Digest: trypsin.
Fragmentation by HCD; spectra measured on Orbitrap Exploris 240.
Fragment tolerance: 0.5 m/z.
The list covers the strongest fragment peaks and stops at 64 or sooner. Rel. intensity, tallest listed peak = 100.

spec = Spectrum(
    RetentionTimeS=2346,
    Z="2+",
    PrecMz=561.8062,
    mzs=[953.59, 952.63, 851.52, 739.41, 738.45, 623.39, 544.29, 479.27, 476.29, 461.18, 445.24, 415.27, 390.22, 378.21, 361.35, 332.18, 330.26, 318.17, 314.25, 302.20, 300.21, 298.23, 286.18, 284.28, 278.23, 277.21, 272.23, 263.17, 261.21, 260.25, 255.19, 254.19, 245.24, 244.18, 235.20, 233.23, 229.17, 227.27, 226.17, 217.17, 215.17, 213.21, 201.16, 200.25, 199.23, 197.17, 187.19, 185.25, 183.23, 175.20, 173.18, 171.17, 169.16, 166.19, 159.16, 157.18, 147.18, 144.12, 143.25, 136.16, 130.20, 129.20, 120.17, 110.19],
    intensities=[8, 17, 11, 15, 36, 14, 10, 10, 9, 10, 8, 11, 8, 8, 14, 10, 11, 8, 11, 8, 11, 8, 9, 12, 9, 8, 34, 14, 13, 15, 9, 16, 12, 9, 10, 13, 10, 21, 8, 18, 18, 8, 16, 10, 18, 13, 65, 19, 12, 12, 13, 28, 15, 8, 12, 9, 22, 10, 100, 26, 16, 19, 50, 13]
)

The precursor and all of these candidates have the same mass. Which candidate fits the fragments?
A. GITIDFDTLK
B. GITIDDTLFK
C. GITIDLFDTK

Option A, GITIDFDTLK. b and y ions matched: 10 for A, 8 for B and 8 for C.

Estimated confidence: 99%
Fragment assignments: y1+ (147.18); y2+ (260.25); y3+ (361.35); y4+ (476.29); y5+ (623.39); y6+ (738.45); y7+ (851.52); y8+ (952.63); b2+ (171.17); b3+ (272.23); y1-H2O+ (129.20); b3-H2O+ (254.19); a2+ (143.25); a3+ (244.18); imm. F (120.17); y6+ 13C (739.41); y8+ 13C (953.59)